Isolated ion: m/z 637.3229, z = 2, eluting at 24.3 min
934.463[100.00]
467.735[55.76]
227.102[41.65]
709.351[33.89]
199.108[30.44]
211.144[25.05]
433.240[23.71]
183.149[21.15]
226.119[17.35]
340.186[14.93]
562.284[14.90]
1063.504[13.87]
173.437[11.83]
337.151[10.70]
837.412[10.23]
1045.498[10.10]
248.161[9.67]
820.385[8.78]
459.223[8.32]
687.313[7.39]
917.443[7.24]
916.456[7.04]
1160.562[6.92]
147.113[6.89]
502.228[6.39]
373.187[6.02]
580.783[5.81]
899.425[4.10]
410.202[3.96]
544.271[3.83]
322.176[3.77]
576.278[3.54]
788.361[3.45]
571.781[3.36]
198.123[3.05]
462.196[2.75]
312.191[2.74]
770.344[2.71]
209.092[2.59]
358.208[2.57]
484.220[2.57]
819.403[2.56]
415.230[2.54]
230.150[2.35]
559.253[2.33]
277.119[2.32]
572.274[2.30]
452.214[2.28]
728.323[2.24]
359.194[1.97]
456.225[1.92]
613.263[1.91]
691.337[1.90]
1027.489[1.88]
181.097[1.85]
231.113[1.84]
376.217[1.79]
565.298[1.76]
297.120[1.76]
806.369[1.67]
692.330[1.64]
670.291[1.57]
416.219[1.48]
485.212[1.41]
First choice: LPEPQFEGQTK 0.99
Mods: none; Elemental formula: C57H88N14O19; Calculated monoisotopic mass: 1272.6350 Da; Mass error: -3.0 ppm; Explained intensity: 91%; Source protein: DNA gyrase subunit B (gyrB, Q18C89); Precursor neutral mass: 1272.631 Da
Annotation: y1 (147.113), a2 (183.149), PQ-CO internal (198.123), PE-CO internal (199.108), PE-H2O internal (209.092), b2 (211.144), PQ internal (226.119), PE internal (227.102), y2-H2O (230.150), y2 (248.161), FE internal (277.119), a3 (312.191), b3-H2O (322.176), b3 (340.186), y3-H2O (358.208), y3-NH3 (359.194), PQF internal (373.187), y3 (376.217), y7-H2O 2+ (410.202), y4-H2O (415.230), y4 (433.240), PEPQ internal (452.214), y8-NH3 2+ (459.223), QFEG internal (462.196), y8 2+ (467.735), EPQF internal (502.228), y5-H2O (544.271), PQFEG internal (559.253), y5 (562.284), b5 (565.298), y10-H2O 2+ (571.781), y10-NH3 2+ (572.274), y10 2+ (580.783), PQFEGQ internal (687.313), y6-H2O (691.337), y6-NH3 (692.330), y6 (709.351), PEPQFE internal (728.323), y7-H2O (819.403), y7-NH3 (820.385), y7 (837.412), y8-H2O (916.456), y8-NH3 (917.443), y8 (934.463), y9-H2O (1045.498), y9 (1063.504), y10 (1160.562)

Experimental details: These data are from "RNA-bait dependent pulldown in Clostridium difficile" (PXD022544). The origin of the sample is Clostridioides difficile 630. Conditions of this sample: strain: 630; material: cell lysate; extract: RNA-bait pull-down eluate (streptavidin beads). Proteolysis was carried out with trypsin. Instrument = Orbitrap Fusion; fragmentation = HCD.